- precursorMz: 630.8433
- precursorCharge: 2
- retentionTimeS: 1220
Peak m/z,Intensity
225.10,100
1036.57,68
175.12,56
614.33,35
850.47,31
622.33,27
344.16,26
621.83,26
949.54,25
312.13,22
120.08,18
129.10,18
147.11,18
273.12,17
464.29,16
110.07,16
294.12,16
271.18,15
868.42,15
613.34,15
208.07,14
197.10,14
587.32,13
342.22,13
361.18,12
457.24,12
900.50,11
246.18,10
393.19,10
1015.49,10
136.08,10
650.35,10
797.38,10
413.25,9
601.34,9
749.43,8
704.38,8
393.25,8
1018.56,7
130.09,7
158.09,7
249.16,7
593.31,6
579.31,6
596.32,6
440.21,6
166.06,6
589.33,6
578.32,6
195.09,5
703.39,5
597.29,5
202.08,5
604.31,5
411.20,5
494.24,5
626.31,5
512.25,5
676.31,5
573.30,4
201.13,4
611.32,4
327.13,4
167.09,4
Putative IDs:
- SHSVTVADAFVK [very likely, 90%]
Mods: none
Theoretical neutral mass: 1259.6510 Da
Explained intensity: 62%
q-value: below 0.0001
Source protein: FMN-dependent NADH:quinone oxidoreductase (azoR, Q728Q5)
Position in protein: 16-27
Residues whose order the peaks leave open: none
Marked peaks: 147.11: y1, 246.18: y2, 393.25: y3, 464.29: y4, 579.31: y5, 650.35: y6, 749.43: y7, 850.47: y8, 949.54: y9, 1036.57: y10, 587.32: y11^2, 225.10: b2, 312.13: b3, 411.20: b4, 512.25: b5, 611.32: b6, 797.38: b8, 868.42: b9, 1015.49: b10, 129.10: y1-H2O, 130.09: y1-NH3, 1018.56: y10-H2O, 578.32: y11-H2O^2, 294.12: b3-H2O, 393.19: b4-H2O, 494.24: b5-H2O, 593.31: b6-H2O, 197.10: a2, 621.83: precursor-H2O^2, 622.33: precursor-NH3^2, 201.13: VT internal, 110.07: H immonium, 120.08: F immonium

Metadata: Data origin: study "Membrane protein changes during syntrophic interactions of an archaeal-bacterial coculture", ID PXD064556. Species in the dataset: Nitratidesulfovibrio vulgaris str. Hildenborough and Methanococcus maripaludis S2. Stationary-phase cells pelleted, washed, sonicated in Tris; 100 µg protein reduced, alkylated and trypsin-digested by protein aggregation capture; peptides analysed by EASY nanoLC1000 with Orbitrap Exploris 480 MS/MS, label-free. Proteins were cut into peptides with trypsin. Instrument: Orbitrap Exploris 480; fragmentation: HCD.